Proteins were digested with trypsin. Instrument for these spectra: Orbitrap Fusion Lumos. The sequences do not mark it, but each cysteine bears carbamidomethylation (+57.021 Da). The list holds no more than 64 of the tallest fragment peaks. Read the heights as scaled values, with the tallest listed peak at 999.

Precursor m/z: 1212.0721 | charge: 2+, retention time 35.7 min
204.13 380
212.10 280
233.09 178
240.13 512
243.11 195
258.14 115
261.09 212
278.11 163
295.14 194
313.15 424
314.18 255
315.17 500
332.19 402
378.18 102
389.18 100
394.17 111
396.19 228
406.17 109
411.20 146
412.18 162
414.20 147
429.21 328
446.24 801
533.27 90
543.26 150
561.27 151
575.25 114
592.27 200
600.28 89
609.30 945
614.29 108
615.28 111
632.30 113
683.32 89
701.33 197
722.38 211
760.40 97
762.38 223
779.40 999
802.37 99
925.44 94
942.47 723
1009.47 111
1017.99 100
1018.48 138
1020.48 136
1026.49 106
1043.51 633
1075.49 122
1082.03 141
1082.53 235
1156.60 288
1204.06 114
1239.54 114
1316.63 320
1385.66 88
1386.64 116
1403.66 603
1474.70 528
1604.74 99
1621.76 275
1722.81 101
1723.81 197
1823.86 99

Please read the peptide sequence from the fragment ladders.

With m/z 1212.0721 and charge 2+, the precursor has a neutral mass of 2422.130 Da.

y-ion series, C-terminus onward, starting at 19.018 (water plus a proton):
y2 204.13: +185.11 = possibly G + K (order not shown)
y3 332.19: +128.06 = Q
y4 446.24: +114.05 = N
y5 609.30: +163.06 = Y
y6 722.38: +113.08 = L/I
y7 779.40: +57.02 = G
y8 942.47: +163.07 = Y
y9 1043.51: +101.04 = T
y10 1156.60: +113.09 = L/I
y11 1316.63: +160.03 = C(+57.02)
y12 1403.66: +87.03 = S
y13 1474.70: +71.04 = A
y14 1621.76: +147.06 = F
y15 1722.81: +101.05 = T
y16 1823.86: +101.05 = T
The whole peptide (MH+) lies 599.28 above the last y ion, matching a stretch of undetermined residues

Start at 1.007 (a proton) and follow the b series from the N-terminus:
b2 261.09: +260.08 = possibly E + M (order not shown)
b3 389.18: +128.09 = K
b5 600.28: +211.10 = possibly N + P (order not shown)
b6 701.33: +101.05 = T
b7 802.37: +101.04 = T
b9 1020.48: +218.11 = possibly A + F (order not shown)

So far the sequence reads [260.08]K[211.10]TTFASCLTYGLYNQ[185.11], with masses in place of the unread parts. Leu and Ile weigh the same, so both are written L.

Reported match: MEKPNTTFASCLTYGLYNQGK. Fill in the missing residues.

ME weighs 260.083, for the gap of 260.08.
PN weighs 211.096, for the gap of 211.10.
GK weighs 185.116, for the gap of 185.11.
The peptide's calculated mass is 2422.130 Da.

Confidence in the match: 99%
Peaks accounted for: 204.13: y2, 332.19: y3, 446.24: y4, 609.30: y5, 722.38: y6, 779.40: y7, 942.47: y8, 1043.51: y9, 1156.60: y10, 1316.63: y11, 1403.66: y12, 1474.70: y13, 1621.76: y14, 1722.81: y15, 1823.86: y16, 1017.99: y18 2+, 1082.03: y19 2+, 261.09: b2, 389.18: b3, 600.28: b5, 701.33: b6, 802.37: b7, 1020.48: b9, 314.18: y3-H2O, 315.17: y3-NH3, 429.21: y4-NH3, 592.27: y5-NH3, 762.38: y7-NH3, 925.44: y8-NH3, 1026.49: y9-NH3, 1385.66: y12-H2O, 1386.64: y12-NH3, 1604.74: y14-NH3, 1009.47: y18-NH3 2+, 683.32: b6-H2O, 233.09: a2, 212.10: int(PN), 240.13: int(EK-H2O), 243.11: int(NQ), 258.14: int(EK), 278.11: int(YN), 295.14: int(PNT-H2O), 313.15: int(PNT), 406.17: int(YNQ), 414.20: int(PNTT), 561.27: int(PNTTF), 632.30: int(PNTTFA), 1018.48: y18 2+ isotope, 1082.53: y19 2+ isotope, 1723.81: y15 isotope